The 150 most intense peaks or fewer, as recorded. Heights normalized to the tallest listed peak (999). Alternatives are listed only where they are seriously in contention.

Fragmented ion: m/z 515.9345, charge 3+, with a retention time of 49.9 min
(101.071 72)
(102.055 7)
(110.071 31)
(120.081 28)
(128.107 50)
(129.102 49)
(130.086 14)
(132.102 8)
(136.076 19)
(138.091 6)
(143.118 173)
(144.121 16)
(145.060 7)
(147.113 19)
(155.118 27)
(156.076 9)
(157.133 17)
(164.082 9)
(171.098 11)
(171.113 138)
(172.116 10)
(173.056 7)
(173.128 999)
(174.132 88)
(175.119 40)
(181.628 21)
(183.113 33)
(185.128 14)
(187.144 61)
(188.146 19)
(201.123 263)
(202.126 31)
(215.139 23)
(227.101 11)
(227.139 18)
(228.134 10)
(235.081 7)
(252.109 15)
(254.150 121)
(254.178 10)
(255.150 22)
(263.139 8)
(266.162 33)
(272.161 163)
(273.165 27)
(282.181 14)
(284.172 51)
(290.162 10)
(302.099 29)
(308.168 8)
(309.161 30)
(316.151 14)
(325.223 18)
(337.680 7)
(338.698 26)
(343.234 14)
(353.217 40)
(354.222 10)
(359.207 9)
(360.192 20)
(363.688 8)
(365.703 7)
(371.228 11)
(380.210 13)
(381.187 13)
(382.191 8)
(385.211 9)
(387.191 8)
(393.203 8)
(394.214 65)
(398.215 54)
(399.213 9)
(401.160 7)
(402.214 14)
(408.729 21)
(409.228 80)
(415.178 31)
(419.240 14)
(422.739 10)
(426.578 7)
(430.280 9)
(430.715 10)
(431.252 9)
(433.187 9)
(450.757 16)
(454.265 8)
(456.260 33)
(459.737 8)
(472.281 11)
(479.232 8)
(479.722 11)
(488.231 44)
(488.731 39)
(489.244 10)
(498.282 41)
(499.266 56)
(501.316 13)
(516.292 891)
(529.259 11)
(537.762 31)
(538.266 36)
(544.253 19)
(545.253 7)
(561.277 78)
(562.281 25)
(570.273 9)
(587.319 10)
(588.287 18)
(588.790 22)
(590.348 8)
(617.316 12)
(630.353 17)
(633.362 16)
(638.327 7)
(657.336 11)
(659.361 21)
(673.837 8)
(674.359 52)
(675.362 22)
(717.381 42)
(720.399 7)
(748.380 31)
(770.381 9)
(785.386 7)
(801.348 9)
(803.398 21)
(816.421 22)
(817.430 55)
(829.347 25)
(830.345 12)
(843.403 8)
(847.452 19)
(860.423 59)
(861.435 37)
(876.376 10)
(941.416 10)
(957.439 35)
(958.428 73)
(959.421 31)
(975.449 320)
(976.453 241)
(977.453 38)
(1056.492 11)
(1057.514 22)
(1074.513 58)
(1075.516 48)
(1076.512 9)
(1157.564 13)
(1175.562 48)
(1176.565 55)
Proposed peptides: {"TVAVTVN(deam)GEIYNHK": "very high"}
Modified residues: deamidation on N7
Elemental formula: C68H108N18O23
Calculated mass: 1544.7835 Da
Error: -1.2 ppm
Explained intensity: 63%
Bond coverage: 12 of 13
Stretches of unproven order: T1-V2
Fragment annotation: 147.113 y1, 284.172 y2, 398.215 y3, 561.277 y4, 674.359 y5, 337.680 y5^2, 803.398 y6, 860.423 y7, 430.715 y7^2, 975.449 y8, 488.231 y8^2, 1074.513 y9, 537.762 y9^2, 1175.562 y10, 588.287 y10^2, 201.123 b2, 272.161 b3, 371.228 b4, 472.281 b5, 129.102 y1-H2O, 130.086 y1-NH3, 266.162 y2-H2O, 381.187 y3-NH3, 544.253 y4-NH3, 657.336 y5-NH3, 785.386 y6-H2O, 393.203 y6-H2O^2, 843.403 y7-NH3, 957.439 y8-H2O, 958.428 y8-NH3, 479.232 y8-H2O^2, 479.722 y8-NH3^2, 1056.492 y9-H2O, 529.259 y9-NH3^2, 1157.564 y10-H2O, 183.113 b2-H2O, 254.150 b3-H2O, 353.217 b4-H2O, 454.265 b5-H2O, 173.128 a2, 343.234 a4, 143.118 int. VA-CO, 145.060 int. N(deam)G-CO, 171.113 int. VA, 173.056 int. N(deam)G, 252.109 int. NH, 302.099 int. N(deam)GE, 316.151 int. TVN(deam), 415.178 int. N(deam)GEI, 102.055 immonium E, 110.071 immonium H, 136.076 immonium Y, 144.121 int. VA-CO iso1, 172.116 int. VA iso1, 174.132 a2 iso1, 202.126 b2 iso1, 255.150 b3-H2O iso1, 273.165 b3 iso1, 354.222 b4-H2O iso1, 488.731 y8^2 iso1, 538.266 y9^2 iso1, 545.253 y4-NH3 iso1, 562.281 y4 iso1, 588.790 y10^2 iso1, 675.362 y5 iso1, 976.453 y8 iso1, 977.453 y8 iso2, 1075.516 y9 iso1, 1076.512 y9 iso2, 1176.565 y10 iso1

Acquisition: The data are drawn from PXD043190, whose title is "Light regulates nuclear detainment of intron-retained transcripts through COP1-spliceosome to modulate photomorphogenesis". In terms of species, the sample is from Arabidopsis thaliana. Experimental condition: genotype: DCS3 overexpression (HA tag); treatment: immunoprecipitation bait DCS3 (HA tag). The peptides come from proteins digested with trypsin. Recorded with HCD fragmentation (instrument: Orbitrap Fusion).